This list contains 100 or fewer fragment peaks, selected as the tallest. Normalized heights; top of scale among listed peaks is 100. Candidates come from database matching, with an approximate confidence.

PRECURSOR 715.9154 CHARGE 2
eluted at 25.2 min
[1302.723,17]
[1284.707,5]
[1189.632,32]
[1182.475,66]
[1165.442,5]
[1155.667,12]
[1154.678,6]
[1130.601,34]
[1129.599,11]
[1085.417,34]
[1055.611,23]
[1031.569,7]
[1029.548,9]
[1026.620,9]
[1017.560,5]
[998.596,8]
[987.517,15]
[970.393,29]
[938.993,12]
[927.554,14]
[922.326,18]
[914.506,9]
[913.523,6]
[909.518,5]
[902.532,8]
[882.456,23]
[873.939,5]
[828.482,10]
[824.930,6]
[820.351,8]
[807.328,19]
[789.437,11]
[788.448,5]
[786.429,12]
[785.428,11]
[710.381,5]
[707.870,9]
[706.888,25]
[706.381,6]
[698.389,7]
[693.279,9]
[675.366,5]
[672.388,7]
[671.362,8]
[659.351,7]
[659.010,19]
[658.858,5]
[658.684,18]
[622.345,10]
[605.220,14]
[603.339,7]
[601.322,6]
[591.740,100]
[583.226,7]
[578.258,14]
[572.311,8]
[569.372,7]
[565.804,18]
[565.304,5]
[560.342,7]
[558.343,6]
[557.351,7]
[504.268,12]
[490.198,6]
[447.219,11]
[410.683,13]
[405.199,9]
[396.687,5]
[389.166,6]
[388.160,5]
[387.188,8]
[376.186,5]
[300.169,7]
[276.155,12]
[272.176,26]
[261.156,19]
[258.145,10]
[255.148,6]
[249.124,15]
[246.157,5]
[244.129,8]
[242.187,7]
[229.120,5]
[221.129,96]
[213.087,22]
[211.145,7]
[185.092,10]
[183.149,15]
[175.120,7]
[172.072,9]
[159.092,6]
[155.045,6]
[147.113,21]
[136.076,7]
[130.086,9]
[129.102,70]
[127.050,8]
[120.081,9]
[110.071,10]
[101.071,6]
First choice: KLGTELSVVVEEK
Confidence: very likely, 90%
Competing matches: nothing close
Mods: none; Molecular formula: C63H111N15O22; Monoisotopic mass: 1429.8028 Da; Error: +9.4 ppm; Matched intensity: 21%; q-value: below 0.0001; Protein match: Alpha,alpha-trehalose-phosphate synthase (Celly_2540, F0RIL3); Protein positions: 484-496; Organism: Cellulophaga lytica; Neutral mass: 1429.816 Da; Stretches of unproven order: G3-T4, S7-V8
Peak labels:
147.113 → y1 +K
276.155 → y2 +E
405.199 → y3 +E
504.268 → y4 +V
603.339 → y5 +V
789.437 → y7 +SV
902.532 → y8 +L
1031.569 → y9 +E
1189.632 → y11 +GT
1302.723 → y12 +L
242.187 → b2 +KL
828.482 → b8
927.554 → b9 +V
1026.620 → b10 +V
1155.667 → b11 +E
1284.707 → b12 +E
129.102 → y1-H2O
130.086 → y1-NH3
258.145 → y2-H2O
387.188 → y3-H2O
Probably mixed in: TFPDYNDMADNK, charge 2, m/z 715.80; its peaks: b2 249.124, y2 261.156, y3 376.186, y4 447.219, y5 578.258, y7 807.328, y8 970.393, y9 1085.417, y10 1182.475

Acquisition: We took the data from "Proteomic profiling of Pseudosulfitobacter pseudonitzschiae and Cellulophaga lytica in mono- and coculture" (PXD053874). Species listed for the study: Cellulophaga lytica and Pseudosulfitobacter pseudonitzschiae. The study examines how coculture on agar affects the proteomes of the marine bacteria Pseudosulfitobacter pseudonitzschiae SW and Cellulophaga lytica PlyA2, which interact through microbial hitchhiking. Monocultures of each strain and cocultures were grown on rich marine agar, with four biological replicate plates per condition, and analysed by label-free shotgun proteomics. Conditions of this sample: material: cells from agar colonies; medium: RMAR agar (1.2% agar). Protease for the digest: trypsin. Run on Orbitrap Exploris 480, fragmented with HCD.